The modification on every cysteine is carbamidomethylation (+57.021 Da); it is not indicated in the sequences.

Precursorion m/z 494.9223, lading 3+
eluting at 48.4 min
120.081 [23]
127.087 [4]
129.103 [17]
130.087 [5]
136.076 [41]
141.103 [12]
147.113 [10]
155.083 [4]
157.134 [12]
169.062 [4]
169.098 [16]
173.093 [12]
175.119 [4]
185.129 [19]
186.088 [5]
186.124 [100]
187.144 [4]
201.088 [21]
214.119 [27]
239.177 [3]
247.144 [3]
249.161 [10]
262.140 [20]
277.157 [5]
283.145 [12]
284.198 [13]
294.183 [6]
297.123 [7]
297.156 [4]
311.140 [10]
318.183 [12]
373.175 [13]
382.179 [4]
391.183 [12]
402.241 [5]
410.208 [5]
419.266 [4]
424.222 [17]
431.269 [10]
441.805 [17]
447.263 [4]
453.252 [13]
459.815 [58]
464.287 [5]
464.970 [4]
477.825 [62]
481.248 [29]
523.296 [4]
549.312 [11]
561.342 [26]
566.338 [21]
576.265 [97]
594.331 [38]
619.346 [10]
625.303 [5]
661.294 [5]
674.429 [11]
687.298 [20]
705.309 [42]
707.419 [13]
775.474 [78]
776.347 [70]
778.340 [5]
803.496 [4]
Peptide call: IAVFYIAEGQEDK (high, 99%)
Molecular formula: C68H103N15O22
Theoretical neutral mass: 1481.7402 Da
Precursor error: +3.3 ppm
Bonds covered: 10 of 12
Source protein: Ral GTPase-activating protein subunit alpha-2 (RALGAPA2, Q2PPJ7)
Neutral mass: 1481.745 Da
Stretches of unproven order: I1-A2, G9-Q10
Ion assignments:
120.081 imm(F)
129.103 y1-H2O
130.087 y1-NH3
136.076 imm(Y)
147.113 y1
157.134 a2
185.129 b2
262.140 y2
284.198 b3
318.183 internal AVF
373.175 y3-H2O
391.183 y3
410.208 internal VFY
424.222 internal FYI
431.269 b4
481.248 internal AVFY
523.296 internal VFYI
566.338 a5
576.265 y5
594.331 b5
687.298 y6-H2O
705.309 y6
707.419 b6
776.347 y7

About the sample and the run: Sample from Homo sapiens. enzyme=trypsin. Fragmentation method: HCD.